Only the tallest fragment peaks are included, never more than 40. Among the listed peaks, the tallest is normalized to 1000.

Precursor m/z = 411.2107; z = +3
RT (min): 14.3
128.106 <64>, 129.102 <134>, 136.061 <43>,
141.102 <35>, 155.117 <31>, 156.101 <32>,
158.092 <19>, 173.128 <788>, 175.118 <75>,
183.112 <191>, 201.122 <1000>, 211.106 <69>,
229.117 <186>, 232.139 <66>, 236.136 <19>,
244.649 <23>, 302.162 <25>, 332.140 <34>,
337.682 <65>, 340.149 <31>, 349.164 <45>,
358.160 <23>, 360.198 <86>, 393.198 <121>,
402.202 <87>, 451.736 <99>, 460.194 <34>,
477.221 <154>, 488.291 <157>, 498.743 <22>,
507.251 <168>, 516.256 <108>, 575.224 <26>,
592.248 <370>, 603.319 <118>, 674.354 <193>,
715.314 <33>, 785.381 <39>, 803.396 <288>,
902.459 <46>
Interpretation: TVEVEADKQGR
Conf.: 99%
Molecular formula: C50H86N16O20
Mass error: -8.2 ppm
Share of listed intensity explained: 79%
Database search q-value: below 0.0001
Measured neutral mass: 1230.610 Da
Peak labels: b2 = 201.122, a2 = 173.128, y7 = 803.396, y6 = 674.354, b2-H2O = 183.112, internal VE = 229.117, y9-H2O²⁺ = 507.251, y4 = 488.291, y7-H2O²⁺ = 393.198, y5 = 603.319, y9²⁺ = 516.256, y8²⁺ = 451.736, y7²⁺ = 402.202, y3 = 360.198, y1 = 175.118, internal VE-H2O = 211.106, y2 = 232.139, y6²⁺ = 337.682, y8 = 902.459, y7-H2O = 785.381, internal EVE-H2O = 340.149, y5²⁺ = 302.162, y4²⁺ = 244.649, internal EVE = 358.160, y4-NH3²⁺ = 236.136, y1-NH3 = 158.092

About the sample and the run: Digested with trypsin. Which instrument and fragmentation? Orbitrap Exploris 480 and HCD.